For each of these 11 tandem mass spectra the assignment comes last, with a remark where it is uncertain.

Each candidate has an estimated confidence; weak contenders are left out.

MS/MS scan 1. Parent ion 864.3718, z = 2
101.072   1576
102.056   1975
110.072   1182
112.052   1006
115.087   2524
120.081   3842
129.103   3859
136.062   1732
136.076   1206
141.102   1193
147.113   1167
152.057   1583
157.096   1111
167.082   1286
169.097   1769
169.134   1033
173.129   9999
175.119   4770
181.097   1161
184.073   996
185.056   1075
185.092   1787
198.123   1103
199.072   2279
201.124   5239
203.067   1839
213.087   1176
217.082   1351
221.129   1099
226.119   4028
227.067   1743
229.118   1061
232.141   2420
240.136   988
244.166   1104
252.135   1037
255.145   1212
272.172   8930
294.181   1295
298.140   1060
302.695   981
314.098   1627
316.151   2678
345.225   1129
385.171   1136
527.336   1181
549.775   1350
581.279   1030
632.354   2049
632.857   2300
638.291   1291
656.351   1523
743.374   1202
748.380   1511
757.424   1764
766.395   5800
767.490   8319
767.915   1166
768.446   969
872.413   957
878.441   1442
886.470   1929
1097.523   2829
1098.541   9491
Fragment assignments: 102.06 (imm(E)), 173.13 (a2), 175.12 (y1), 201.12 (b2), 232.14 (y2), 298.14 (b3-18), 316.15 (b3), 345.23 (y3), 385.17 (b4-18), 527.34 (y5-98), 549.78 (y10-98^2), 757.42 (y7-98), 886.47 (y8-98), 1098.54 (y10-98)
Peptide: SLDSEPDETES[Phospho]LLGR (confidence 0.95)
Chemical formula: C67H111N18O33P
Precursor neutral mass: 1726.729 Da

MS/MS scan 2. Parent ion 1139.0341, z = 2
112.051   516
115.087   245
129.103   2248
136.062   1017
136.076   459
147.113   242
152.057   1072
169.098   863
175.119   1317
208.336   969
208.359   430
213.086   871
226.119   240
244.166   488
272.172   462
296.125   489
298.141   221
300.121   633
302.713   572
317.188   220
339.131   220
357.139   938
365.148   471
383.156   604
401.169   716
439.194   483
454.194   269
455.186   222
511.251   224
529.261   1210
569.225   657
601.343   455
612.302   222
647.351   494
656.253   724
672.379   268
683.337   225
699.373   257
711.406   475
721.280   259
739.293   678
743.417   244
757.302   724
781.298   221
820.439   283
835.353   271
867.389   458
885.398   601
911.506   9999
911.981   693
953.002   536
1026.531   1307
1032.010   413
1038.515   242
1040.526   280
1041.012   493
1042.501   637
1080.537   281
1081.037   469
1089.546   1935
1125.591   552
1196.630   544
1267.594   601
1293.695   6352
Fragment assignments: nothing assigned
Peptide: no peptide assigned
Precursor neutral mass: 2276.054 Da

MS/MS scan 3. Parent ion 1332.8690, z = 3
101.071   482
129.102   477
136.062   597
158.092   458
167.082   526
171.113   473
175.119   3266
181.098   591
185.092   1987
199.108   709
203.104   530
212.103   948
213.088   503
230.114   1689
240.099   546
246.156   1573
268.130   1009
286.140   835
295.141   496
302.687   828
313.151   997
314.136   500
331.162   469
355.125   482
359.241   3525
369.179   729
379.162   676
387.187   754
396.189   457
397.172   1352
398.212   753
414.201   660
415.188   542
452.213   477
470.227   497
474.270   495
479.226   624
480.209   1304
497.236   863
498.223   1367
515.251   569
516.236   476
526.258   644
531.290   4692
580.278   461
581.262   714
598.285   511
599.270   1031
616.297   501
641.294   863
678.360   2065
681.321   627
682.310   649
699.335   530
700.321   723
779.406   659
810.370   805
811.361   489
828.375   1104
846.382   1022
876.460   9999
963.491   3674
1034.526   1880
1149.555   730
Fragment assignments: nothing assigned
Peptide: unassigned
Precursor neutral mass: 3995.585 Da

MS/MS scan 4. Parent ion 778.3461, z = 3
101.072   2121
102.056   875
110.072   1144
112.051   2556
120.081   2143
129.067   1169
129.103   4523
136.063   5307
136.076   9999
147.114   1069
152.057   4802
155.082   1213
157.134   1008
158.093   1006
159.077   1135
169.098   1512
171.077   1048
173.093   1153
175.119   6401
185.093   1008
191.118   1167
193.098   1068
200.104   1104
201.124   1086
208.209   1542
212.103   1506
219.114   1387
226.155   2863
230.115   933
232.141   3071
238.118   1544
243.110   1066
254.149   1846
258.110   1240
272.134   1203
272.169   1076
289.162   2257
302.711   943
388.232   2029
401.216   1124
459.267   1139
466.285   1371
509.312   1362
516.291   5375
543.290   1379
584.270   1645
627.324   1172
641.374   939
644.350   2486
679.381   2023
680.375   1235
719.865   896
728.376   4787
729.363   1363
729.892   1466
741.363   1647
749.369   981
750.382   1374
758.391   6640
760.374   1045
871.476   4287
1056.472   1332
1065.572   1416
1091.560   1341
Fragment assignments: nothing assigned
Peptide: no confident match
Precursor neutral mass: 2332.016 Da

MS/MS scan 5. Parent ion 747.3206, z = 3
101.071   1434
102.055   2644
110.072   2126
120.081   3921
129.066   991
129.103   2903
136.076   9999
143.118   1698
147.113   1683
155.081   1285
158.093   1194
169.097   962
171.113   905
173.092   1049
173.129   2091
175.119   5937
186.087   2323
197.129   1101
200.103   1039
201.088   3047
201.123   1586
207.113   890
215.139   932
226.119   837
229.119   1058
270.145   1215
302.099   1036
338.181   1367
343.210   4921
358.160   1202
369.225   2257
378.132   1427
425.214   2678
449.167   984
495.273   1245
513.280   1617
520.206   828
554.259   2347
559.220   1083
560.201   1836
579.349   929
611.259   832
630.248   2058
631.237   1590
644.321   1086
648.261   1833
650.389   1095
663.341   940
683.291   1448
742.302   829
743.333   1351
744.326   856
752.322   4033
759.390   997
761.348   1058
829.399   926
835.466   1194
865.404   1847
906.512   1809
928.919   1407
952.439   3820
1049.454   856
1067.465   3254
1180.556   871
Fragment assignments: nothing assigned
Peptide: no peptide assigned
Precursor neutral mass: 2238.940 Da

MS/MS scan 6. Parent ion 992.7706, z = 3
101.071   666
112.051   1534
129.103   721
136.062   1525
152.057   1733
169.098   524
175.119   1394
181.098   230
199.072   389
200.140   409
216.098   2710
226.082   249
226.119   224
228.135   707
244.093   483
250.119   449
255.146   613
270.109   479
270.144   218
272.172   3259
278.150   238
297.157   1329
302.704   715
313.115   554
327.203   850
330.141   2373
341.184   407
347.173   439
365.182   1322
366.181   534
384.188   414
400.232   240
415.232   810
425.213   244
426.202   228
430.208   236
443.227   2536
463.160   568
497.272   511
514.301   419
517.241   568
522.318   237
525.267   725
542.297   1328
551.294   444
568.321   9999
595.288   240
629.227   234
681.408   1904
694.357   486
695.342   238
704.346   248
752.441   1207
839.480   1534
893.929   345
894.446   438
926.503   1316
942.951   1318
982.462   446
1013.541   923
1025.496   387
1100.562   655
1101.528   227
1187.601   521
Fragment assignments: nothing assigned
Peptide: no peptide assigned
Precursor neutral mass: 2975.290 Da

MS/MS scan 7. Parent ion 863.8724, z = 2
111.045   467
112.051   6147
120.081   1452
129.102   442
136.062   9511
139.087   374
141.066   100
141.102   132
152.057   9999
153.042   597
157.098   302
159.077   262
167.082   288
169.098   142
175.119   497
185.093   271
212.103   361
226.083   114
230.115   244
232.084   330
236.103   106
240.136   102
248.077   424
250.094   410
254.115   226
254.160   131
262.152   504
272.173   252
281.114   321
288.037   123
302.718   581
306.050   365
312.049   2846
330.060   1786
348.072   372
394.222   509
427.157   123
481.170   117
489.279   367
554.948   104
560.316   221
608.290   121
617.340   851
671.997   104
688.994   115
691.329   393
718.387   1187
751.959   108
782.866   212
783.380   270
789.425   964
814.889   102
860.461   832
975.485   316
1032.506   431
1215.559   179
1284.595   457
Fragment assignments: 141.07 (b2-18), 159.08 (b2), 175.12 (y1), 212.10 (b3-18), 230.12 (b3), 262.15 (y2), 489.28 (y4), 560.32 (y5), 608.29 (y13-98^2), 617.34 (y6), 718.39 (y7), 789.43 (y8), 814.89 (precursor-98^2), 860.46 (y9), 975.49 (y10), 1032.51 (y11)
Peptide: ASAPSS[Phospho]NGDAATGANISR (confidence 0.75); else ASAPS[Phospho]SNGDAATGANISR (confidence 0.25)
Precursor neutral mass: 1725.730 Da

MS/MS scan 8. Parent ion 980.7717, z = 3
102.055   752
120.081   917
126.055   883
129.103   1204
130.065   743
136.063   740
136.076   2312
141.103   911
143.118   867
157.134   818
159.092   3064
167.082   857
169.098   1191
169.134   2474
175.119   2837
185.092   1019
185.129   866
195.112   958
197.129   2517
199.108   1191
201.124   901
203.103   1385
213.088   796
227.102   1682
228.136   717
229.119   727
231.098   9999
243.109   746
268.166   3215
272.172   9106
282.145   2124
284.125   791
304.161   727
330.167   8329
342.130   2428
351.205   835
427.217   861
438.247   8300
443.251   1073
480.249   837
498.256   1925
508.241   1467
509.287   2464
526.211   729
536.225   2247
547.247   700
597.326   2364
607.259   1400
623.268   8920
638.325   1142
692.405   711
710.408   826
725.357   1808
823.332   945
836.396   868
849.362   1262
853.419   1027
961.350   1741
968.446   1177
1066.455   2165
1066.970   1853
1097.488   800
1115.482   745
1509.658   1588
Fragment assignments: 102.06 (imm(E)), 141.10 (internal AP-28), 159.09 (imm(W)), 167.08 (internal PS-18), 169.10 (internal AP), 169.13 (internal PV-28), 175.12 (y1), 185.09 (internal PS), 195.11 (internal PP), 197.13 (internal PV), 199.11 (internal PE-28), 201.12 (internal EV-28), 203.10 (a2), 213.09 (b2-18), 227.10 (internal PE), 229.12 (internal EV), 231.10 (b2), 268.17 (internal PVA), 272.17 (y2), 282.15 (internal PPS), 330.17 (b3), 342.13 (internal PED), 427.22 (y8-98^2), 438.25 (y4-98), 443.25 (b4), 508.24 (internal PPSPE), 509.29 (y5-98), 526.21 (internal PSPED), 536.23 (y4), 607.26 (y5), 623.27 (internal PPSPED), 638.33 (y6-98), 692.41 (b7-18), 710.41 (b7), 725.36 (y7-98), 823.33 (y7), 853.42 (y8-98), 968.45 (y9-98), 1097.49 (y10-98), 1509.66 (y13-98)
Peptide: TEVLPVAPPSPEDPEWEDQSEAPS[Phospho]PR picked at isotope +1 (confidence 0.99)
Chemical formula: C125H188N31O49P
Precursor neutral mass: 2939.293 Da (M+1 peak)

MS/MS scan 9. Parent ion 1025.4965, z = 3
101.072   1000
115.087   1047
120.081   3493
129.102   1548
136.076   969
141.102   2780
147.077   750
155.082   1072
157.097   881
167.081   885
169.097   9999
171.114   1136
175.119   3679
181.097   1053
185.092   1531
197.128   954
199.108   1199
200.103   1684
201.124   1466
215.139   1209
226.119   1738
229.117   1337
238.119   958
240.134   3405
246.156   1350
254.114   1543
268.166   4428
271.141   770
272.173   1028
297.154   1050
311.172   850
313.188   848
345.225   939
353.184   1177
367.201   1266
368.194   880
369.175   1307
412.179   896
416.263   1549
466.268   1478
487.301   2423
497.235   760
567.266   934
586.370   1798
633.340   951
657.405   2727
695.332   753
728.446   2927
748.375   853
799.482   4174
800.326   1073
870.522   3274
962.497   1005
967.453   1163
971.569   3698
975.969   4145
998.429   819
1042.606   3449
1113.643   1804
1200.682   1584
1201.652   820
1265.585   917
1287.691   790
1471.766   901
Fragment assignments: nothing assigned
Peptide: no reliable match
Precursor neutral mass: 3073.468 Da

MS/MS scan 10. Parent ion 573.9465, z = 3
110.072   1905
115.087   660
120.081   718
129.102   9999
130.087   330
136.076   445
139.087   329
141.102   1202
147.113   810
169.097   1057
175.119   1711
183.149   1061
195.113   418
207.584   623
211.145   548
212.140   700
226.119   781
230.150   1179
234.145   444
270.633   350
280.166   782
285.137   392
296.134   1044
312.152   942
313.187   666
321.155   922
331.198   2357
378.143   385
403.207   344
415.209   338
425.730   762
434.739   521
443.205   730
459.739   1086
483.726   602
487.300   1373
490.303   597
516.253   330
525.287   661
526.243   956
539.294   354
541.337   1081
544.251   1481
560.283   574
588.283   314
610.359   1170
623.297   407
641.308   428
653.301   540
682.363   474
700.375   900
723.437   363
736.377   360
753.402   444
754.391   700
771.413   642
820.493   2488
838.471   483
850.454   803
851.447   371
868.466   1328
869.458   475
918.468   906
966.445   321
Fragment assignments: 110.07 (imm(H)), 120.08 (imm(F)), 175.12 (y1), 226.12 (internal PAG), 296.13 (b3), 312.15 (b6-18^2), 313.19 (internal PSK), 321.16 (b6^2), 415.21 (a4), 434.74 (y9-98^2), 443.21 (b4), 483.73 (y9^2), 487.30 (y4), 516.25 (a5), 526.24 (b5-18), 544.25 (b5), 623.30 (b6-18), 641.31 (b6), 700.38 (y7-98), 736.38 (b7-18), 754.39 (b7), 771.41 (y8-98), 851.45 (b8), 868.47 (y9-98), 869.46 (y9-98 isotope), 966.45 (y9)
Peptide: TGHFTPIPAGSS[Phospho]PSKR (confidence 0.75); else TGHFTPIPAGS[Phospho]SPSKR (confidence 0.20)
Precursor neutral mass: 1718.818 Da

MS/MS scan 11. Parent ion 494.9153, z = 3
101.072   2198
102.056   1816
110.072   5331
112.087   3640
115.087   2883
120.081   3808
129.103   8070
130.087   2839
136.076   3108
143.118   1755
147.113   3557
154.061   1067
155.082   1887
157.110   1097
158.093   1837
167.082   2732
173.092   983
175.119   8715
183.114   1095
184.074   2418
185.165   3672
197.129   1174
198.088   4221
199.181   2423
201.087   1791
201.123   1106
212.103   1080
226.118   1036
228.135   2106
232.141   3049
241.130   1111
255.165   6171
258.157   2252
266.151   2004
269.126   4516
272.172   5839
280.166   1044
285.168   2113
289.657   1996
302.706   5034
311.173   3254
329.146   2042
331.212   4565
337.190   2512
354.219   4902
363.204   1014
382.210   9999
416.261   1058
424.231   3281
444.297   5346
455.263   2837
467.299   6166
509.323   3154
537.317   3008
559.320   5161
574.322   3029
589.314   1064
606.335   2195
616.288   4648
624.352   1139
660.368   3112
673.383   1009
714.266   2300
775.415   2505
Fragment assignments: 112.09 (imm(R-17)), 157.11 (y1-18), 158.09 (y1-17), 175.12 (y1), 232.14 (y2), 241.13 (b2-17), 258.16 (b2), 280.17 (y5^2), 331.21 (y3), 363.20 (b7-98^2), 424.23 (b4-98), 444.30 (y4), 537.32 (b5-98), 559.32 (y5), 624.35 (b6-98), 660.37 (y6)
Peptide: RTPS[Phospho]ISTTDLVGR (confidence 0.70); else RTPSIS[Phospho]TTDLVGR (confidence 0.15); else RT[Phospho]PSISTTDLVGR (confidence 0.10)
Precursor neutral mass: 1481.724 Da

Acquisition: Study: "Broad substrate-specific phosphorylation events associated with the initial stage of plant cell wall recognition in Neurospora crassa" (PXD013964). In terms of species, the sample is from Neurospora crassa. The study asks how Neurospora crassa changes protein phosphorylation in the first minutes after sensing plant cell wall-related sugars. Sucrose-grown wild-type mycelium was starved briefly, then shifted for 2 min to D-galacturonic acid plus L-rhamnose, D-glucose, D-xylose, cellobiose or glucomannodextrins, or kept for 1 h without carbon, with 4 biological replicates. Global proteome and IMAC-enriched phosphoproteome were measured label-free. Spectra were acquired on Q Exactive.